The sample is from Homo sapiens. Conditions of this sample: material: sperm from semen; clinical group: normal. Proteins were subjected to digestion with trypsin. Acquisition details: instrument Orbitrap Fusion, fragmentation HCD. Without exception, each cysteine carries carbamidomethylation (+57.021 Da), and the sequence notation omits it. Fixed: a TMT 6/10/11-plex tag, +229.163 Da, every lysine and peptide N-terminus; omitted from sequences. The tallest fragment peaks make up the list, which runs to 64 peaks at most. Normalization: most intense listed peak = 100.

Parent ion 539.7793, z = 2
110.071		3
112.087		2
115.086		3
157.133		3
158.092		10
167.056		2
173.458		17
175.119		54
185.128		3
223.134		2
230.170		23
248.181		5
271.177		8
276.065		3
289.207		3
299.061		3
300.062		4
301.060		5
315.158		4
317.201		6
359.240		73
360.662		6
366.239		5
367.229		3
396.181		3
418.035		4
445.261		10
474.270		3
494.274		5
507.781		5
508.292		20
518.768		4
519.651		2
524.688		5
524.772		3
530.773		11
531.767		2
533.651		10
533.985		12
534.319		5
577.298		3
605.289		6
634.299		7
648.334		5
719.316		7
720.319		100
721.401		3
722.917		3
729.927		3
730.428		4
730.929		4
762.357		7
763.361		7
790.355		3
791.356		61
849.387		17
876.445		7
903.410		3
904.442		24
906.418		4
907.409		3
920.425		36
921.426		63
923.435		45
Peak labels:
y1 +R: 175.12
y3 +AI: 359.24
y4 +D: 474.27
y5 +C: 634.30
y6 +Q: 762.36
b1 +S: 317.20
b2 +Q: 445.26
b3 +C: 605.29
b4 +D: 720.32
b5 +A: 791.36
b6 +I: 904.44
y1-17: 158.09
y2-17: 271.18
a1: 289.21
a3: 577.30
a5: 763.36
a6: 876.45
prec-18^2: 530.77
internal AI-28: 157.13
internal AI: 185.13
internal CD: 276.07
immonium R-17: 112.09
intact tag: 230.17
Best candidate: SQCDAIR (confident)
PTMs: only the fixed ones
Calculated mass: 1077.5440 Da
Backbone bonds with an ion: 6 of 6
Protein: WD repeat-containing protein 11 (WDR11, Q9BZH6)
Position in protein: 345-351
Taxon: Homo sapiens
Precursor neutral mass: 1077.544 Da